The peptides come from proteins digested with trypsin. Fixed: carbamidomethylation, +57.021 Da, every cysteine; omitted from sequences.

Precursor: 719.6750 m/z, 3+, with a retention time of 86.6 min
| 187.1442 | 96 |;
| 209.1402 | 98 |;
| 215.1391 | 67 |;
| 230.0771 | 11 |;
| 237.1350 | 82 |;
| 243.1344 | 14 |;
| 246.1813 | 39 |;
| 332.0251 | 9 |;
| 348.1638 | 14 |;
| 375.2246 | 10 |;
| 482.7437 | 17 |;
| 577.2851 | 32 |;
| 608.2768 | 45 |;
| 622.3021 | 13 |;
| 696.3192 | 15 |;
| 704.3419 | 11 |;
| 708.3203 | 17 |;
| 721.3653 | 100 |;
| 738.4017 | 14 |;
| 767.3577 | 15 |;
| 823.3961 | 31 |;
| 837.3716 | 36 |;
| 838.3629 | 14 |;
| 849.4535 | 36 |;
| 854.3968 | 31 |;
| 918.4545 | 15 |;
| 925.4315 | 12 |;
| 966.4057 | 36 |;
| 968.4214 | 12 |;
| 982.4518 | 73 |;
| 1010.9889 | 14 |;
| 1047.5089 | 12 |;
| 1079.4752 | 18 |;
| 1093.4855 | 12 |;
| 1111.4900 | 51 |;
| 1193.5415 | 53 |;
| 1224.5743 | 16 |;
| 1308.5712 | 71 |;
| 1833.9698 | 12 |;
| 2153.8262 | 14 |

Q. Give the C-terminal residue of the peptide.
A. K, that is, lysine.

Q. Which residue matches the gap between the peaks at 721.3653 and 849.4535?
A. Spacing 128.0882 -> lysine (K), residue mass 128.0950.

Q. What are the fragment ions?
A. {"y_2 +VK": 246.18, "y_3 +E": 375.22, "y_5 +SD": 577.29, "y_6 +M": 708.32, "y_7 +E": 837.37, "y_8 +E": 966.41, "y_9 +L": 1079.48, "y_10 +N": 1193.54, "y_11 +D": 1308.57, "b_2 +HV": 237.14, "b_5 +EQN": 608.28, "b_6 +L": 721.37, "b_7 +K": 849.45, "b_8²⁺ +D": 482.74, "y_14-H2O²⁺": 823.40, "b_3-H2O": 348.16, "b_6-NH3": 704.34, "a_2": 209.14, "internal LE-CO": 215.14, "internal DN": 230.08, "internal LE": 243.13}

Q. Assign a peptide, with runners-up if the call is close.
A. HVEQNLKDNLEEMSDEVK
Chance of being right: 99%